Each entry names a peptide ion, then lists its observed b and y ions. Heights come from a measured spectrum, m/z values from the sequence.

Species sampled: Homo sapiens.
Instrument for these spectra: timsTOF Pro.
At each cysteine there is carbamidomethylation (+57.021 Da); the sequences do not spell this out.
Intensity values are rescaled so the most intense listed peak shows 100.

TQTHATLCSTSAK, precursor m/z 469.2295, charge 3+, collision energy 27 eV
230.114 47 b2
305.182 100 y3
406.230 29 y4
493.262 59 y5
538.264 56 y10²⁺
539.257 54 b5
588.788 70 y11²⁺
640.305 43 b6
653.292 85 y6
753.389 80 b7
766.376 53 y7
867.424 55 y8
938.461 47 y9
1000.452 41 b9

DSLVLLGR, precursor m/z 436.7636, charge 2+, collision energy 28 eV
345.224 85 y3
415.219 72 b4
458.309 45 y4
557.377 100 y5
670.461 67 y6

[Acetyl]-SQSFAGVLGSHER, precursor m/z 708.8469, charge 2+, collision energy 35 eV
563.246 59 b5
620.267 56 b6
698.358 33 y6
854.448 62 y8
889.441 47 b9
925.485 100 y9

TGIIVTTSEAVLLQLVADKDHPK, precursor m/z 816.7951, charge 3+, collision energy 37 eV
272.160 58 b3
381.224 62 y3
385.245 47 b4
484.313 41 b5
496.251 60 y4
585.361 35 b6
624.346 45 y5
686.408 37 b7
738.433 50 y13²⁺
739.373 44 y6
773.951 74 y14²⁺
810.410 22 y7
838.473 38 y15²⁺
881.989 53 y16²⁺
902.483 45 b9
909.479 25 y8
932.512 78 y17²⁺
973.520 42 b10
983.036 72 y18²⁺
1022.563 56 y9
1032.570 67 y19²⁺
1089.112 100 y20²⁺
1150.621 49 y10
1151.636 18 b22²⁺
1263.706 46 y11
1376.790 31 y12

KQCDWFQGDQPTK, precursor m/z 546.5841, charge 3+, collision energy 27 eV
345.213 52 y3
359.652 60 b5²⁺
417.191 43 b3
473.272 82 y4
532.218 50 b4
588.299 47 y5
645.320 100 y6
691.296 42 y11²⁺
718.298 66 b5
773.379 60 y7
865.366 54 b6
920.447 37 y8
993.425 57 b7

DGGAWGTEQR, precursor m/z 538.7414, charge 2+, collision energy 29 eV
230.077 7 b3
301.114 15 b4
303.178 6 y2
432.220 5 y3
487.194 12 b5
533.268 20 y4
544.215 5 b6
590.289 27 y5
645.263 6 b7
776.369 100 y6
847.406 6 y7
902.364 6 b9
904.427 10 y8
961.449 4 y9

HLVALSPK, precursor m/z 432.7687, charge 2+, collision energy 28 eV
244.166 100 y2
251.150 23 b2
331.198 48 y3
350.219 53 b3
421.256 40 b4
444.282 63 y4
515.319 42 y5
534.340 37 b5
614.387 42 y6
621.372 40 b6
727.471 58 y7